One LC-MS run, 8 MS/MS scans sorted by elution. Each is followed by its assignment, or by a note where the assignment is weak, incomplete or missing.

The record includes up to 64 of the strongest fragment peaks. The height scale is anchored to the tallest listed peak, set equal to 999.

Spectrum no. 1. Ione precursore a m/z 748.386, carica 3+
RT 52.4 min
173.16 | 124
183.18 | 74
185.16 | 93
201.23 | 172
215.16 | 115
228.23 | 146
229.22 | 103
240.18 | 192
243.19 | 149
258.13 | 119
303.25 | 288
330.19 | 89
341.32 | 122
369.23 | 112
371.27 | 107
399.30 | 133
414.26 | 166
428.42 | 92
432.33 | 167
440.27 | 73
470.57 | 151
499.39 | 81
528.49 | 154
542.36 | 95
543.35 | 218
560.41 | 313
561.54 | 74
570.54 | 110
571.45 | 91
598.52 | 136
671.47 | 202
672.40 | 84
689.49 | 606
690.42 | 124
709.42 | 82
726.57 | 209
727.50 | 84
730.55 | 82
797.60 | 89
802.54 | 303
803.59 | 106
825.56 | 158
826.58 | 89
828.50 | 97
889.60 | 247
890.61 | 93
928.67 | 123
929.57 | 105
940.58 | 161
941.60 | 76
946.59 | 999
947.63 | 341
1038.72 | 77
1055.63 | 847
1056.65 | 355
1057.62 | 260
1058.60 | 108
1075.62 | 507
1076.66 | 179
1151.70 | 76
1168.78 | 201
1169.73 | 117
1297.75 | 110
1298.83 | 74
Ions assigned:
303.25 y2
432.33 y3
560.41 y4
689.49 y5
802.54 y6
889.60 y7
946.59 y8
1075.62 y9
228.23 b2
341.32 b3
598.52 b5
726.57 b6
825.56 b7
940.58 b8
1055.63 b9
528.49 b9^2
1168.78 b10
1297.75 b11
542.36 y4-18
543.35 y4-17
671.47 y5-18
1038.72 b9-17
1151.70 b10-17
797.60 a7
561.54 y4 13C
690.42 y5 13C
727.50 b6 13C
803.59 y6 13C
826.58 b7 13C
890.61 y7 13C
941.60 b8 13C
947.63 y8 13C
1056.65 b9 13C
1076.66 y9 13C
1169.73 b10 13C
1298.83 b11 13C
Plausible peptides:
1) VKLEQQVDDLEGSLEQEK[Formyl]K (high)

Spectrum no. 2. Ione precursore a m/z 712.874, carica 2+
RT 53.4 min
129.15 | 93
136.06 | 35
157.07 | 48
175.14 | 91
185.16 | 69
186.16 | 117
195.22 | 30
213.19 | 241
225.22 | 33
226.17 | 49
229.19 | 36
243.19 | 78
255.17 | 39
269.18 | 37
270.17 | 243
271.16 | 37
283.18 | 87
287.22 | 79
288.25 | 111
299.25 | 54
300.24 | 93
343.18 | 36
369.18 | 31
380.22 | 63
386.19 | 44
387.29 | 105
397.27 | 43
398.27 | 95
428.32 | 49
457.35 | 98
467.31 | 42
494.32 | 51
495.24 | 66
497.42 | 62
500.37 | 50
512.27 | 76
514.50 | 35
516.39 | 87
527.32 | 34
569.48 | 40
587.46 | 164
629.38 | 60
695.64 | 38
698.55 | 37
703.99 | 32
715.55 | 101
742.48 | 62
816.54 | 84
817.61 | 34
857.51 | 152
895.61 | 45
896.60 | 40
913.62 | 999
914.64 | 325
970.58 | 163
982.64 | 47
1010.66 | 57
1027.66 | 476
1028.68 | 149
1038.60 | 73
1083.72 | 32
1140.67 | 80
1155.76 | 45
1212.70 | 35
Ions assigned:
175.14 y1
288.25 y2
387.29 y3
516.39 y4
587.46 y5
715.55 y6
816.54 y7
913.62 y8
457.35 y8^2
1027.66 y9
514.50 y9^2
1155.76 y10
1212.70 y11
213.19 b2
270.17 b3
398.27 b4
512.27 b5
1038.60 b10
157.07 y1-18
698.55 y6-17
895.61 y8-18
195.22 b2-18
380.22 b4-18
494.32 b5-18
495.24 b5-17
185.16 a2
703.99 precursor-18^2
817.61 y7 13C
914.64 y8 13C
1028.68 y9 13C
Plausible peptides:
1) [Formyl]-ALGQNPTQAEVLR (moderate)

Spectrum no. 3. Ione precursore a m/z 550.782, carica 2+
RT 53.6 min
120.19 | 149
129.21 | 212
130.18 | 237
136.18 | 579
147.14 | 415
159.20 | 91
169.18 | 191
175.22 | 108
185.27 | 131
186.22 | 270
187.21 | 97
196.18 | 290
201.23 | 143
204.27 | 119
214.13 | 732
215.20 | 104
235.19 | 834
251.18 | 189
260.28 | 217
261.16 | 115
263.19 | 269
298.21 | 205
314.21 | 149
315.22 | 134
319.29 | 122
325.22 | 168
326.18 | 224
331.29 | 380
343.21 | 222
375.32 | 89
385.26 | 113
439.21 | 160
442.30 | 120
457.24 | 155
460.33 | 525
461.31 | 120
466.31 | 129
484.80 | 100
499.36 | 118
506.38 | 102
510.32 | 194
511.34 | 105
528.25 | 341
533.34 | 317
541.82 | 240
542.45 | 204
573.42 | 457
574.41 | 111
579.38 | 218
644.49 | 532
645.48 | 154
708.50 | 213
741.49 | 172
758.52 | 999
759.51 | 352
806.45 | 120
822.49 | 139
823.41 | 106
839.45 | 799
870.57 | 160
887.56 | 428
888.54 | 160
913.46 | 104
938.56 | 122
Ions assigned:
147.14 y1
260.28 y2
331.29 y3
460.33 y4
573.42 y5
644.49 y6
758.52 y7
887.56 y8
214.13 b2
343.21 b3
457.24 b4
528.25 b5
129.21 y1-18
130.18 y1-17
442.30 y4-18
741.49 y7-17
196.18 b2-18
325.22 b3-18
326.18 b3-17
439.21 b4-18
510.32 b5-18
186.22 a2
541.82 precursor-18^2
461.31 y4 13C
574.41 y5 13C
645.48 y6 13C
759.51 y7 13C
888.54 y8 13C
Plausible peptides:
1) [Formyl]-NAENAIEALK (moderate)

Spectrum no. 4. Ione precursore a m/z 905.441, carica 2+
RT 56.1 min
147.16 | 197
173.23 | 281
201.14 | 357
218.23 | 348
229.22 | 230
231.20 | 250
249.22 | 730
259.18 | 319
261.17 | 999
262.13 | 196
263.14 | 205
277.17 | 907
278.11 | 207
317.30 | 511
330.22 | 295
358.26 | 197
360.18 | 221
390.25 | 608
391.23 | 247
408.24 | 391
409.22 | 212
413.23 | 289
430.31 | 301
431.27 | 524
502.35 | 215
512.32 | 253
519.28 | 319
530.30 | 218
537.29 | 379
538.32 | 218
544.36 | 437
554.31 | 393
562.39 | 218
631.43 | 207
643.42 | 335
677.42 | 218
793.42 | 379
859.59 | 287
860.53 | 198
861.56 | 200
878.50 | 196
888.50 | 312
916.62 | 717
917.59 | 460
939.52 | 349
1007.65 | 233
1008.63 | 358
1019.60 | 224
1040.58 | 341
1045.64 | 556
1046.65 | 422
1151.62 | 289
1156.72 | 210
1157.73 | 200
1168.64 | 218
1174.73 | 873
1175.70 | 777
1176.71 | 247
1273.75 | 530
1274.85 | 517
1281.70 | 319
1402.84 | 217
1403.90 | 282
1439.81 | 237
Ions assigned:
147.16 y1
218.23 y2
317.30 y3
544.36 y5
643.42 y6
859.59 y8
916.62 y9
1045.64 y10
1174.73 y11
1273.75 y12
1402.84 y13
277.17 b2
408.24 b3
537.29 b4
1156.72 y11-18
259.18 b2-18
390.25 b3-18
519.28 b4-18
249.22 a2
430.31 y4 or y8^2
860.53 y8 13C
917.59 y9 13C
1046.65 y10 13C
1175.70 y11 13C
1274.85 y12 13C
Plausible peptides:
1) EFMEVEEGTN[Deamidated]VNIVAK (high)

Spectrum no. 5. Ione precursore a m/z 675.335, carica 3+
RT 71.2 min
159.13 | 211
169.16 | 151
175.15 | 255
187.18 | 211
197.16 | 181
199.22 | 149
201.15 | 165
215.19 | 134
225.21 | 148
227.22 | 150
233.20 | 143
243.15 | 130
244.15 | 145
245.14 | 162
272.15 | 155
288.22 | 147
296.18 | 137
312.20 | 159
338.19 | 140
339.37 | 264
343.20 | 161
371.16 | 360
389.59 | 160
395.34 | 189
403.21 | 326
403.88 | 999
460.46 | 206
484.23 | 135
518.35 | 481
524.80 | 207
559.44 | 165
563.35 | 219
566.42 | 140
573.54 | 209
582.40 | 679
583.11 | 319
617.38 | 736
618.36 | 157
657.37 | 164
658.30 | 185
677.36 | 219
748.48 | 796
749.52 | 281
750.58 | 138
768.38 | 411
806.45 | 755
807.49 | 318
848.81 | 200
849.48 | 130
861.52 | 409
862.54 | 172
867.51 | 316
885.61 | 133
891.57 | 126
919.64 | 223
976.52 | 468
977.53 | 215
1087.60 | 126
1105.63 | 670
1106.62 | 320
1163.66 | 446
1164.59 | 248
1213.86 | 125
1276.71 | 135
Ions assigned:
175.15 y1
403.21 y3
518.35 y4
617.38 y5
748.48 y6
861.52 y7
976.52 y8
1105.63 y9
563.35 b4
677.36 b5
339.37 b5^2
806.45 b6
403.88 b6^2
919.64 b7
460.46 b7^2
524.80 b8^2
1163.66 b9
582.40 b9^2
1276.71 b10
1087.60 y9-18
573.54 b9-18^2
891.57 a7
618.36 y5 13C
749.52 y6 13C
807.49 b6 13C
862.54 y7 13C
977.53 y8 13C
1106.62 y9 13C
1164.59 b9 13C
Plausible peptides:
1) [Formyl]-HRLQNEIEDLMVDVER (low)

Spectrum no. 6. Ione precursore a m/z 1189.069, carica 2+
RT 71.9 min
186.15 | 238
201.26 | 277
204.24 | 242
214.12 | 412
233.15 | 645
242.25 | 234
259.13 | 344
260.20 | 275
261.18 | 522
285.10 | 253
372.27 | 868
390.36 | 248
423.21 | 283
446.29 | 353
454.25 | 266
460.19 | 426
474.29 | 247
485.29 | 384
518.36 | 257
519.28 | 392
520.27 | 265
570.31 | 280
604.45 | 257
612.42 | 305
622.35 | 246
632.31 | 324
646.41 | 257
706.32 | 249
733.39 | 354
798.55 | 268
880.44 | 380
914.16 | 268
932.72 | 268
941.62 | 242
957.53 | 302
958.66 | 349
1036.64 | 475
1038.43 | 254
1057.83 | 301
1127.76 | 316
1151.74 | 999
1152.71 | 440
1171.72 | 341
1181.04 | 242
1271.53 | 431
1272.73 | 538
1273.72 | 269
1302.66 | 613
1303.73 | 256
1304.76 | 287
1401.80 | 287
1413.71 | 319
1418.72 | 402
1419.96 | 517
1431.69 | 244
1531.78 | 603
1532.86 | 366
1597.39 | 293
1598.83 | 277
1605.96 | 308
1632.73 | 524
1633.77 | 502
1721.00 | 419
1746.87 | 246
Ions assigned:
446.29 y4
957.53 y8
1272.73 y11
1419.96 y12
1605.96 y14
1721.00 y15
214.12 b2
285.10 b3
958.66 b10
242.25 y2-18
1401.80 y12-18
454.25 b5-17
941.62 b10-17
1304.76 b13-17
186.15 a2
1181.04 precursor-17^2
1273.72 y11 13C
Plausible peptides:
1) VNAEGSVDSVFSQ[Deamidated]VC[Carbamidomethyl]THLDALK (low)

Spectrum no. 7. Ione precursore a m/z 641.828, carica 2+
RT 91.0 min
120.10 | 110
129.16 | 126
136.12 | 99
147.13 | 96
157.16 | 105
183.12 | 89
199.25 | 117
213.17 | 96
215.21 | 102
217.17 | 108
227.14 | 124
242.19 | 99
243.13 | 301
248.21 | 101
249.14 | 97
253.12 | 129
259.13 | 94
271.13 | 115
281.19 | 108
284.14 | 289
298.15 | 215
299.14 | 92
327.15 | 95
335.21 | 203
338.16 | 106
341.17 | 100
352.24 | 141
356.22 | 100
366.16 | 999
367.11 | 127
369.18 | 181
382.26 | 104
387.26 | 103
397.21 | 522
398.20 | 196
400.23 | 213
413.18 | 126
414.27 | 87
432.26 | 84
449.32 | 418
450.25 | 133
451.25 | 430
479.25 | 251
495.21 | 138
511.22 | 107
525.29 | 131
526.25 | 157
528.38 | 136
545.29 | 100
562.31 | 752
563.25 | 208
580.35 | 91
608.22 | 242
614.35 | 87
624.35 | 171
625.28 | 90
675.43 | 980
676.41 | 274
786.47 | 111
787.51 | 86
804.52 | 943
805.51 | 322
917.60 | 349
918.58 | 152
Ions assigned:
147.13 y1
248.21 y2
335.21 y3
449.32 y4
562.31 y5
675.43 y6
804.52 y7
917.60 y8
253.12 b2
366.16 b3
479.25 b4
608.22 b5
129.16 y1-18
432.26 y4-17
545.29 y5-17
786.47 y7-18
338.16 a3
451.25 a4
367.11 b3 13C
450.25 y4 13C
563.25 y5 13C
676.41 y6 13C
805.51 y7 13C
918.58 y8 13C
Plausible peptides:
1) TC[Trioxidation]ILEILNSTK (high)

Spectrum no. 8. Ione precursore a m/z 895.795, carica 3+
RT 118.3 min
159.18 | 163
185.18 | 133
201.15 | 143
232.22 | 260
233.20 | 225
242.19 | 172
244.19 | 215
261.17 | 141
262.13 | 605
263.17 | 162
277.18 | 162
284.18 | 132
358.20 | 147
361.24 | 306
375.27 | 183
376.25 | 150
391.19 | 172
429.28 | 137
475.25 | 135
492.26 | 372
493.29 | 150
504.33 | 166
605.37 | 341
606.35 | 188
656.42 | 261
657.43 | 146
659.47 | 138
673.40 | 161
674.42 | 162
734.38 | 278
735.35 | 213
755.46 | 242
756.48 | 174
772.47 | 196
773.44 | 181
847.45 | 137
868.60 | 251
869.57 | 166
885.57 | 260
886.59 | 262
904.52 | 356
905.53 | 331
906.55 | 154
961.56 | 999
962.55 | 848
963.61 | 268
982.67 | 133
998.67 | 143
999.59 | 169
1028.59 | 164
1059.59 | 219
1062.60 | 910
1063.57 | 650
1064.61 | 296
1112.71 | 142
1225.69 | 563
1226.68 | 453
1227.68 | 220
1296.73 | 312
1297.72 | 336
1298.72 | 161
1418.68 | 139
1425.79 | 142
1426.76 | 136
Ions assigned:
232.22 y2
361.24 y3
492.26 y4
605.37 y5
734.38 y6
847.45 y7
904.52 y8
961.56 y9
1062.60 y10
1225.69 y11
1296.73 y12
1425.79 y13
262.13 b2
375.27 b3
504.33 b4
674.42 b6
886.59 b8
999.59 b9
475.25 y4-17
244.19 b2-18
358.20 b3-17
656.42 b6-18
755.46 b7-18
868.60 b8-18
982.67 b9-17
493.29 y4 13C
1063.57 y10 13C
1226.68 y11 13C
1426.76 y13 13C
Plausible peptides:
1) FNIQ[Deamidated]GLVIIGGFEAYTGGLELMEGR (low)
2) FN[Deamidated]IQGLVIIGGFEAYTGGLELMEGR (low)
3) FNIQGLVIIGGFEAYTGGLELMEGR with an M+1 precursor (very low)

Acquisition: Species: Homo sapiens. Proteins were digested with trypsin. Fragment spectra were generated by HCD and measured on Orbitrap Fusion Lumos. Fragment m/z values are accurate only to about 0.5.